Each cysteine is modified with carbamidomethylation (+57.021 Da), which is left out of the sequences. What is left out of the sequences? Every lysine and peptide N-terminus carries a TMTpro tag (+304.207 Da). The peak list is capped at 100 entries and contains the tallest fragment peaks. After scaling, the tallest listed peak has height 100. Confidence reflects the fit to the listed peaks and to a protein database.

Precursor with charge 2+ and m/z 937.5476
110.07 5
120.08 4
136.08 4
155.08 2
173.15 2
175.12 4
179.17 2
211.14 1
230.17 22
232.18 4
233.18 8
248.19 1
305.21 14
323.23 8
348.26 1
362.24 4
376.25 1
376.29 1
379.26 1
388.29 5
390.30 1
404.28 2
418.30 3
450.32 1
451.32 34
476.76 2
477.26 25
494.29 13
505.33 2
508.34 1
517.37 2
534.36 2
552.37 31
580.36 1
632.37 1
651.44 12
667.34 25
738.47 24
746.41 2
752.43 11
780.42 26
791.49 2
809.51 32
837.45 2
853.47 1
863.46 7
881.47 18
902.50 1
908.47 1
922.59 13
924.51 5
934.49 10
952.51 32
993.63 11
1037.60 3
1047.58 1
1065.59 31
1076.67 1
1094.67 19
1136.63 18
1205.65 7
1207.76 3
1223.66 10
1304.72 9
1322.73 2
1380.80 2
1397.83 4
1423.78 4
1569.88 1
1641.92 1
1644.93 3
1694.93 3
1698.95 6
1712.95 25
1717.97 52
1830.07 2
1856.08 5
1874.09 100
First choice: GDW[+3.9949]ITAIASVTK
Assignment confidence: probable, 90%
PTMs: oxidation to kynurenine on W3
Theoretical neutral mass: 1873.0806 Da
Share of listed intensity explained: 72%
Bonds covered: 11 of 11
Organism: Python bivittatus
Precursor neutral mass: 1873.081 Da
Order not shown by the fragments: none
Explained peaks: 1874.09 precursor+ | 451.32 y1+ | 952.51 b6+ | 809.51 y5+ | 552.37 y2+ | 1065.59 b7+ | 780.42 b4+ | 477.26 b2+ | 667.34 b3+ | 738.47 y4+ | 1094.67 y8+ | 1136.63 b8+ | 881.47 b5+ | 305.21 intact tag | 922.59 y6+ | 651.44 y3+ | 993.63 y7+ | 752.43 a4+ | 934.49 b6-H2O+ | 1223.66 b9+ | 1304.72 b10-H2O+ | 1205.65 b9-H2O+ | 863.46 b5-H2O+ | 924.51 a6+ | 362.24 b1+ | 1397.83 y10+ | 1423.78 b11+ | 1207.76 y9+ | 1037.60 a7+ | 1380.80 y10-NH3+ | 1322.73 b10+ | 791.49 y5-H2O+ | 534.36 y2-H2O+ | 1047.58 b7-H2O+ | 853.47 a5+ | 1076.67 y8-H2O+

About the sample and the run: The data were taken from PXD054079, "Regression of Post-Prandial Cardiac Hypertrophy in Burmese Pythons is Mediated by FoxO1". Sample species: Python bivittatus. The protease used was trypsin. Data acquired on Q Exactive HF-X. Fragment peaks have been charge-reduced to 1+ wherever their charge could be determined.